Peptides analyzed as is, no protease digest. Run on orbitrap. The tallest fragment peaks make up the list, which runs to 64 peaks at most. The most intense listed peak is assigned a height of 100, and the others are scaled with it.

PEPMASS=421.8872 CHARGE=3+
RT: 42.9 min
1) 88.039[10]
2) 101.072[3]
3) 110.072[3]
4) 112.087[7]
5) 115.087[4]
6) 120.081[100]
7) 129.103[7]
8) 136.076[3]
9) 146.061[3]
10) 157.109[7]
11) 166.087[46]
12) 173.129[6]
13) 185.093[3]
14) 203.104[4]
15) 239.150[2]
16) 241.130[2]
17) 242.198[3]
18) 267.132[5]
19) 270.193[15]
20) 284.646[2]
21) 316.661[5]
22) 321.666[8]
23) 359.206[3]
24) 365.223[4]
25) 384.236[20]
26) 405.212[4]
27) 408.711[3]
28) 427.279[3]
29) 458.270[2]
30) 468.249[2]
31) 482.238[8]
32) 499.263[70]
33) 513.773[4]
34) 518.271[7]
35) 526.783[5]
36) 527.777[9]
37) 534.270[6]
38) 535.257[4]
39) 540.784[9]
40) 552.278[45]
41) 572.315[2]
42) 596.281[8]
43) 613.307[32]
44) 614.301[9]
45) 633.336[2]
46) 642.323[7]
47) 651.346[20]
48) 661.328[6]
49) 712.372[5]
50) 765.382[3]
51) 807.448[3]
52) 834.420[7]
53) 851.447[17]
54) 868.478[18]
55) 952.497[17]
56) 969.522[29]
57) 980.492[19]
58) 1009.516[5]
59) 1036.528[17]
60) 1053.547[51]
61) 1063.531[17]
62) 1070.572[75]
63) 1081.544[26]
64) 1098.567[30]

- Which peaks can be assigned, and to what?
  166.09 = y1 +F; 267.13 = y2 +T; 552.28 = y4 +RE; 651.35 = y5 +V; 270.19 = b2 +RL; 384.24 = b3 +N; 499.26 = b4 +D; 613.31 = b5 +N; 712.37 = b6 +V; 868.48 = b7 +R; 1098.57 = b9 +ET; 534.27 = y4-H2O; 535.26 = y4-NH3; 633.34 = y5-H2O; 482.24 = b4-NH3; 241.13 = b4-H2O 2+; 596.28 = b5-NH3; 851.45 = b7-NH3; 980.49 = b8-NH3; 1081.54 = b9-NH3; 540.78 = b9-H2O 2+; 242.20 = a2; 1070.57 = a9; 88.04 = immonium D; 112.09 = immonium R-NH3; 120.08 = immonium F

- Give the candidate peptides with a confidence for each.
  RLNDNVRETF
Match confidence: 0.99
Also possible: none in contention

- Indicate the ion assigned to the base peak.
  You are looking at immonium F at m/z 120.081, which corresponds to the immonium ion of phenylalanine.